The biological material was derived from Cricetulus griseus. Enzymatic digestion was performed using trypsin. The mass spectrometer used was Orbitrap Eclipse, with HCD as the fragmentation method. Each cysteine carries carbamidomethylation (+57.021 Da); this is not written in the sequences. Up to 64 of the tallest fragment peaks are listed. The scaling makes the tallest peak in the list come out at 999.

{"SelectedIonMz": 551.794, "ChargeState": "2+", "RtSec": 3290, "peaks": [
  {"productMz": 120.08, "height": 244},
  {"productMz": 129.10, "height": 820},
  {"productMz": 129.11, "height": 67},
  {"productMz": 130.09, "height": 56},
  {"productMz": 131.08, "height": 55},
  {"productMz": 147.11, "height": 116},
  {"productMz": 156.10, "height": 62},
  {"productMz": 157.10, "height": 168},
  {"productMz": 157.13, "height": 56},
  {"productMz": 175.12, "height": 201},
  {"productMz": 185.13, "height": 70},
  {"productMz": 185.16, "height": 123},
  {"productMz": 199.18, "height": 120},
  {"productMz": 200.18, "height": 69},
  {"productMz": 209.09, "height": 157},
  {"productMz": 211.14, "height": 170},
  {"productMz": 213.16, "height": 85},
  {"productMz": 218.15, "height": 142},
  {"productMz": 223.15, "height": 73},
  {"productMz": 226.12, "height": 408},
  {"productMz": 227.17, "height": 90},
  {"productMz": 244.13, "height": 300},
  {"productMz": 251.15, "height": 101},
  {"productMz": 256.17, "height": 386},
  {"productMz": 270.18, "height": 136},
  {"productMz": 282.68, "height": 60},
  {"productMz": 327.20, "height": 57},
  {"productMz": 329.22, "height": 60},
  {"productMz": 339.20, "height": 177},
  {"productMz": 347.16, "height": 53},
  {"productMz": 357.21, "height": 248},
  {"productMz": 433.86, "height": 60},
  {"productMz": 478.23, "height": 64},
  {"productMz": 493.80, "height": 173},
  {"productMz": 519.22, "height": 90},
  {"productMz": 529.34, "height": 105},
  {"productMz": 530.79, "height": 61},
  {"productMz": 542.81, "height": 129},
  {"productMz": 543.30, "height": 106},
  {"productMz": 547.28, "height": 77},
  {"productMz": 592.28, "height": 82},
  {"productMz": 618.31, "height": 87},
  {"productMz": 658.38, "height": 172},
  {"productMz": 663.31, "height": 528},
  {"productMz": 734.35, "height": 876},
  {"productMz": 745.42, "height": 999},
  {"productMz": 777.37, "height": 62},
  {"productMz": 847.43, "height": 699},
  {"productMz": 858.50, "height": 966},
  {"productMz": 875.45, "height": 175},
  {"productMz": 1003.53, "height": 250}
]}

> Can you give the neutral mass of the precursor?
1101.573 Da, found by subtracting 1.00728 from the m/z and multiplying the difference by 2.

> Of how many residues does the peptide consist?
11 residues long.

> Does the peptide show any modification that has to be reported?
Negative.

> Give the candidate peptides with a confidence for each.
  VGVLAANMEAK	90%

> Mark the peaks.
ion	m/z
a2	129.10
y1-NH3	130.09
y1	147.11
b2	157.10
int LA-CO	157.13
int LA	185.13
int VL-CO	185.16
int VL	213.16
y2	218.15
b3	256.17
int GVL	270.18
y4	478.23
y5	592.28
y6	663.31
y7	734.35
y8	847.43
y10	1003.53

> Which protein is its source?
LIM domain and actin binding 1 (Lima1, G3HX69), residues 501 to 511.

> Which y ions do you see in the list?
y1, y2, y4, y5, y6, y7, y8 and y10.

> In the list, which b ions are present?
b2 and b3.